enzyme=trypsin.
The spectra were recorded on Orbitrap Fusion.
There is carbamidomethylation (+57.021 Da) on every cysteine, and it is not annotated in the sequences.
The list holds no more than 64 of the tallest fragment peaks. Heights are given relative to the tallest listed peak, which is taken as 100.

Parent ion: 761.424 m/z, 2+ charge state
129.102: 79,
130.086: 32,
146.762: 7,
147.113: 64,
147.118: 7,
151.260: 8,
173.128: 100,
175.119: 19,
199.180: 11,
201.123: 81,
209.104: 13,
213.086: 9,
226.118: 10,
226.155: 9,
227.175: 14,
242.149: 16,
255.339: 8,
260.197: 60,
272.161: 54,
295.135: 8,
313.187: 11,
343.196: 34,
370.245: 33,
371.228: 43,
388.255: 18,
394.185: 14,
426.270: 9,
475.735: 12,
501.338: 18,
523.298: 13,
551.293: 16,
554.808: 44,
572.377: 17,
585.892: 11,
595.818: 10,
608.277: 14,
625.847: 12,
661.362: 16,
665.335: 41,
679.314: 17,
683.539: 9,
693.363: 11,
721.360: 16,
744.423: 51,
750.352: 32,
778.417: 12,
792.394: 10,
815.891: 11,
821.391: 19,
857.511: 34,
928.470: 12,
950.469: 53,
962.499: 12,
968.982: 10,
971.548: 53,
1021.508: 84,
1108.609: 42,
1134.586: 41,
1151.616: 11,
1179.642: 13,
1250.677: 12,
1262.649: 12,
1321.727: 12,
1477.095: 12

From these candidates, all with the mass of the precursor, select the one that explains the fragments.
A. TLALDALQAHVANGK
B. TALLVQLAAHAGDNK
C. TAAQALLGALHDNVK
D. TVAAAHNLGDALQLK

Choice D (TVAAAHNLGDALQLK).

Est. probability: 0.99
Peaks accounted for: {"173.128": "a2", "1021.508": "b11", "201.123": "b2", "129.102": "y1-H2O", "147.113": "y1", "260.197": "y2", "272.161": "b3", "971.548": "y9", "950.469": "b10", "744.423": "y7", "554.808": "y10++", "371.228": "y3-NH3", "1108.609": "y10", "665.335": "b7", "1134.586": "b12", "857.511": "y8", "343.196": "b4", "370.245": "y3-H2O", "130.086": "y1-NH3", "501.338": "y4", "388.255": "y3", "572.377": "y5", "661.362": "y13++", "242.149": "int LQ", "551.293": "b6", "394.185": "int AAHN", "209.104": "int AH", "523.298": "a6", "1179.642": "y11", "1321.727": "y13", "778.417": "b8", "1262.649": "b13", "625.847": "y12++", "1250.677": "y12", "475.735": "b10++", "313.187": "int ALQ", "426.270": "int ALQL"}